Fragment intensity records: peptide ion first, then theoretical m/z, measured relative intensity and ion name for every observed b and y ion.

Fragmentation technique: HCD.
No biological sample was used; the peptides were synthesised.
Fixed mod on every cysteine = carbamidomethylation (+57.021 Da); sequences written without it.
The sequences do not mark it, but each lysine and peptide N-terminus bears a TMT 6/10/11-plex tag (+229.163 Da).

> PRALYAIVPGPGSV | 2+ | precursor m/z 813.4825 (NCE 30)
205.118 2 y2
359.193 27 y4
416.214 8 y5
507.819 12 b7++
513.267 100 y6
557.353 18 b8++
605.879 2 b9++
612.335 9 y7
634.390 5 b10++
711.427 2 b12++
754.943 3 b13++
830.509 1 b5
901.546 4 b6
1014.630 17 b7
1113.698 74 b8
1267.772 6 b10

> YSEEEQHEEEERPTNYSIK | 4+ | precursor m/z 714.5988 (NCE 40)
376.276 77 y1
393.234 26 b1
480.266 25 b2
489.360 24 y2
526.303 3 y7++
566.759 8 b7++
576.392 35 y3
604.353 13 y8++
609.308 77 b3
620.981 5 y13+++
631.280 9 b8++
668.875 30 y9++
695.802 9 b9++
733.396 20 y10++
738.351 100 b4
739.455 10 y4
760.323 5 b10++
797.917 51 y11++
862.439 73 y12++
867.393 93 b5
930.968 22 y13++
995.452 70 b6
1051.599 30 y7

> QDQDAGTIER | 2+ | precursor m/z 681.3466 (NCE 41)
175.119 96 y1
304.162 12 y2
358.229 26 b1
417.246 5 y3
473.256 53 b2
575.315 8 y5
601.314 14 b3
646.352 100 y6
716.341 73 b4
761.379 8 y7
787.378 18 b5
844.400 28 b6
889.437 42 y8
945.448 29 b7
1004.464 16 y9
1058.532 6 b8

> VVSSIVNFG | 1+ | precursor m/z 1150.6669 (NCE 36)
329.239 100 b1
428.307 55 b2
515.339 50 b3
602.371 95 b4
715.455 37 b5
814.524 12 b6
928.567 5 b7